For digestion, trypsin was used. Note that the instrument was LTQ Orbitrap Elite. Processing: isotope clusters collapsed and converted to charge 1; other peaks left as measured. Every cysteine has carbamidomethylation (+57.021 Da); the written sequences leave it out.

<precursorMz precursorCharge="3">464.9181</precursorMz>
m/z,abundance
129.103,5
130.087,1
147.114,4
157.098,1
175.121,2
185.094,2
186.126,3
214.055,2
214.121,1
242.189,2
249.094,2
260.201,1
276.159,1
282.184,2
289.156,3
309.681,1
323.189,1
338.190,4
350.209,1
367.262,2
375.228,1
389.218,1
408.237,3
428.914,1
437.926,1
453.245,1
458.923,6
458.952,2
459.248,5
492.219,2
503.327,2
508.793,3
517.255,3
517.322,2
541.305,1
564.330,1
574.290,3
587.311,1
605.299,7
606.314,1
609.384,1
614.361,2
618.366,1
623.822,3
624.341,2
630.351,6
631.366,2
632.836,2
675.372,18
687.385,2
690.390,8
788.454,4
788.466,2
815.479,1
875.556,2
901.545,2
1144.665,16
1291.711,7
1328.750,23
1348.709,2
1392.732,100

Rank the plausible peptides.
TM(+15.99)KDILGDKVEK, 99%

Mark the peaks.
147.11 -> y_1 | 276.16 -> y_2 | 375.23 -> y_3 | 503.33 -> y_4 | 309.68 -> y_5^2+ | 675.37 -> y_6 | 338.19 -> y_6^2+ | 788.45 -> y_7 | 901.55 -> y_8 | 508.79 -> y_9^2+ | 1144.67 -> y_10 | 1291.71 -> y_11 | 249.09 -> b_2 | 492.22 -> b_4 | 605.30 -> b_5 | 623.82 -> b_11^2+ | 129.10 -> y_1-H2O | 130.09 -> y_1-NH3 | 564.33 -> y_10-NH3^2+ | 185.09 -> b_2-CH4SO | 541.31 -> b_5-CH4SO | 458.92 -> precursor-H2O^3+ | 459.25 -> precursor-NH3^3+

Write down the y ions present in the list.
y1, y2, y3, y4, y5, y6, y7, y8, y9, y10 and y11.

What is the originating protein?
Heat shock protein 90 (HSP-90, Q8I8Z4), residues 533 to 544.